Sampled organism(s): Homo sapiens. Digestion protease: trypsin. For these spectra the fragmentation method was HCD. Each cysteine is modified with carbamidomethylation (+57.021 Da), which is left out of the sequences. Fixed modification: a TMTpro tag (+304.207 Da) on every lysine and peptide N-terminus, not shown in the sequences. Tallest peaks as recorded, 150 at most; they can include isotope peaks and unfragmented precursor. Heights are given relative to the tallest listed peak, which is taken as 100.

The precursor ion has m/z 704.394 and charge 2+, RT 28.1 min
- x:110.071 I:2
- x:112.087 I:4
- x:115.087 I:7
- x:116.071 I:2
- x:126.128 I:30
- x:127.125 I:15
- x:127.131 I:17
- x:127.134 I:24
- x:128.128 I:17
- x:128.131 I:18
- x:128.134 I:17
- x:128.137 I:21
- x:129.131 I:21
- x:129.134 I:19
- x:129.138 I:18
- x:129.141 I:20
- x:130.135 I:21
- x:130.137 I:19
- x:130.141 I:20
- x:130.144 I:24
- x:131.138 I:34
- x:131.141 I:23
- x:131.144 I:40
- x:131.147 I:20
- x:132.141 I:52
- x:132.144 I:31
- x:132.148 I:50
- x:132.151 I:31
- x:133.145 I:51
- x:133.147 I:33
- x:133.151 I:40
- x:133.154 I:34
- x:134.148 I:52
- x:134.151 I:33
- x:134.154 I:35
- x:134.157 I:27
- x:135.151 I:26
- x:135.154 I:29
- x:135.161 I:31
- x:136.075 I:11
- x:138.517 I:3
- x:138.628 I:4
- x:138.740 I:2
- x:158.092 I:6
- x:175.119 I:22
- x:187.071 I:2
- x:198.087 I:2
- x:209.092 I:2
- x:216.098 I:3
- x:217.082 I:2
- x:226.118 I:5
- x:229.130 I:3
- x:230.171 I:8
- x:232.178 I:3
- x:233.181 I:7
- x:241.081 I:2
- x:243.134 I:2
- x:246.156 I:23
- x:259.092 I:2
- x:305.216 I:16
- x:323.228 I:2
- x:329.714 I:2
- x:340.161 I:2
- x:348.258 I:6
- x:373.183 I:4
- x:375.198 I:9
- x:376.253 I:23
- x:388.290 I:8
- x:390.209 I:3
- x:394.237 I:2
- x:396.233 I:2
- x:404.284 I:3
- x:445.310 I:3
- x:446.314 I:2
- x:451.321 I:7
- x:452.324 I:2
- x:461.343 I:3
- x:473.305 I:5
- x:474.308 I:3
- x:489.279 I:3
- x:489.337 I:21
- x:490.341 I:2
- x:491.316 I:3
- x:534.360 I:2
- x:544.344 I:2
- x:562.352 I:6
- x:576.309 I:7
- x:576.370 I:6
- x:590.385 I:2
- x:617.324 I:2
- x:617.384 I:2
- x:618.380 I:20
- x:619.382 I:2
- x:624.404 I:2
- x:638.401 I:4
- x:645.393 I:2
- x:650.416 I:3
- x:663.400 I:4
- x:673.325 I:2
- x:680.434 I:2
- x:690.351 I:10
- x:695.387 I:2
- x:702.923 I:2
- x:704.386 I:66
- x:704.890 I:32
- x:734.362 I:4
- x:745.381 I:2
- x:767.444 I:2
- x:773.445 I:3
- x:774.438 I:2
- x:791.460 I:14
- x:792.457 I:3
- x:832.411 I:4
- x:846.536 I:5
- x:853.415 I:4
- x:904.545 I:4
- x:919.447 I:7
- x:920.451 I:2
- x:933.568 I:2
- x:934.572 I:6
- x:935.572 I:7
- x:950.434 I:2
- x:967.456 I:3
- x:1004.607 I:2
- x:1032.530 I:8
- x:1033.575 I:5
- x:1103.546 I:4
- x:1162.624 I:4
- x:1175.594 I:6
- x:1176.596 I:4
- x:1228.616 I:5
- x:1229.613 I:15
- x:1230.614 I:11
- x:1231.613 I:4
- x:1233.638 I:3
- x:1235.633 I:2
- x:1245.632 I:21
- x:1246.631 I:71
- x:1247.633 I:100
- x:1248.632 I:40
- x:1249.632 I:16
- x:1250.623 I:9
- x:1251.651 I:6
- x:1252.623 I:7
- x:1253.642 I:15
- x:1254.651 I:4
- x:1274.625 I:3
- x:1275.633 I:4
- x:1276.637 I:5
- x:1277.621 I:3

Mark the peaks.
175.119	y1
246.156	y2
375.198	y3
617.324	y5
745.381	y6
832.411	y7
919.447	y8
1032.530	y9
376.253	b1
489.337	b2
576.370	b3
663.400	b4
791.460	b5
904.545	b6
1033.575	b7
1162.624	b8
158.092	y1-NH3
229.130	y2-NH3
645.393	b4-H2O
773.445	b5-H2O
774.438	b5-NH3
348.258	a1
461.343	a2
695.387	parent-H2O²⁺
704.386	parent²⁺
112.087	R-NH3 immonium
305.216	tag ion
126.128	reporter
127.125	reporter
127.131	reporter
127.134	reporter
128.128	reporter
128.131	reporter
128.134	reporter
128.137	reporter
129.131	reporter
129.134	reporter
129.138	reporter
129.141	reporter
130.135	reporter
130.137	reporter
130.141	reporter
130.144	reporter
131.138	reporter
131.141	reporter
131.144	reporter
131.147	reporter
132.141	reporter
132.144	reporter
132.148	reporter
132.151	reporter
133.145	reporter
133.147	reporter
133.151	reporter
133.154	reporter
134.148	reporter
134.151	reporter
134.154	reporter
134.157	reporter
135.151	reporter
135.154	reporter
135.161	reporter
490.341	b2 M+1
704.890	parent²⁺ M+1
792.457	b5 M+1
920.451	y8 M+1

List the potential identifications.
ALSSQLEEAR
Estimated confidence: almost certain, 99%